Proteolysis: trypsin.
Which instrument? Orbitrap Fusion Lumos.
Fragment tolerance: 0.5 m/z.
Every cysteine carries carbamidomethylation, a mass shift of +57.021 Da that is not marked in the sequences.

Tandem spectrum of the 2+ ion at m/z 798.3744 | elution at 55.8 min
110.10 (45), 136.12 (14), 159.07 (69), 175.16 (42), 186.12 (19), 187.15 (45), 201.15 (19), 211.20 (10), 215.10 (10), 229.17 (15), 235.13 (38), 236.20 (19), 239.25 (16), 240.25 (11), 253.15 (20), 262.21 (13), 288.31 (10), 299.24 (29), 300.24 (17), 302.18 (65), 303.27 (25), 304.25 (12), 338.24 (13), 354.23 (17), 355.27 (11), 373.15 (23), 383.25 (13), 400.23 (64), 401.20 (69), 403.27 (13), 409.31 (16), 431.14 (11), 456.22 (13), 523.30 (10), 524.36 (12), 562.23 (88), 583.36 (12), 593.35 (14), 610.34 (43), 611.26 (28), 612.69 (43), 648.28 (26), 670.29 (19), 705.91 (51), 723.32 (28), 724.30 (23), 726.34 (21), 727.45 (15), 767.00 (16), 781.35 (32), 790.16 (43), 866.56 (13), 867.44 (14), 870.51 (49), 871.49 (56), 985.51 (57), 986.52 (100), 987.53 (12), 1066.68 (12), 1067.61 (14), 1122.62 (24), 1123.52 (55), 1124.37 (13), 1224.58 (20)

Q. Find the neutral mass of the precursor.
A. The value is 1594.734 Da, the product of (m/z − 1.00728) and 2.

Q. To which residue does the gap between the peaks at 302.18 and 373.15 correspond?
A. A difference of 70.97 is observed; it matches alanine (A), residue mass 71.04.

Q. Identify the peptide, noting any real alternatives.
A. SVDATHDFLSNAYR
Match probability: 99%
Lower-ranked matches: n/a

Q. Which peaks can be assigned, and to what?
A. b9 986.52 | y9^2 562.23 | a2 159.07 | b3 302.18 | y8 985.51 | y7 870.51 | imm(H) 110.10 | b2 187.15 | y10^2 612.69 | y5 610.34 | y1 175.16 | y6 723.32 | y9 1122.62 | b4 373.15 | b7 726.34 | y3 409.31 | imm(Y) 136.12 | b6-H2O or y5-NH3 593.35 | b5-H2O 456.22 | y2 338.24 | b9 isotope 987.53 | a6 583.36 | y4 523.30

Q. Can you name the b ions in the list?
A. b2, b3, b4, b7 and b9.

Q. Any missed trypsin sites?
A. None present.